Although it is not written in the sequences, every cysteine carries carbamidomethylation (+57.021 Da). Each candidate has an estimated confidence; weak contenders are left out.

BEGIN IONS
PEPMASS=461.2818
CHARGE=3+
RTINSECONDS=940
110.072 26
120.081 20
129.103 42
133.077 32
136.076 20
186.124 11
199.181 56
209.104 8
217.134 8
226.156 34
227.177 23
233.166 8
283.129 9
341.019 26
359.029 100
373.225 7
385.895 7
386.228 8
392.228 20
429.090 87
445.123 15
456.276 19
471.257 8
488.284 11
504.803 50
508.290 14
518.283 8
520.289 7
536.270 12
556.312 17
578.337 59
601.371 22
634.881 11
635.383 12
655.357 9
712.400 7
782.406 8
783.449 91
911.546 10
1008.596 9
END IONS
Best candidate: LLFPKPQRPGTK
Confidence in the match: 90%
Other candidates: none close
Mods: none
Calculated monoisotopic mass: 1380.8242 Da
Precursor neutral mass: 1380.824 Da
Specificity: one end was not made by the enzyme
Order not shown by the fragments: P6-K12
Peak labels:
- 120.081: immonium F
- 129.103: y(1)-H2O+
- 199.181: a(2)+
- 227.177: b(2)+
- 373.225: internal FPK
- 385.895: y(10)+++
- 386.228: y(10)+++ 13C
- 392.228: y(7)++
- 456.276: y(8)++
- 504.803: y(9)++
- 578.337: y(10)++
- 634.881: y(11)++
- 635.383: y(11)++ 13C
- 783.449: y(7)+
- 911.546: y(8)+
- 1008.596: y(9)+

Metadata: The sample originates from Homo sapiens. Sample details: material: sperm; extract: acid-extracted protamines, gel bands of protamine 1 and 2. The proteins had been digested by trypsin. Acquisition instrument: Orbitrap Fusion Lumos.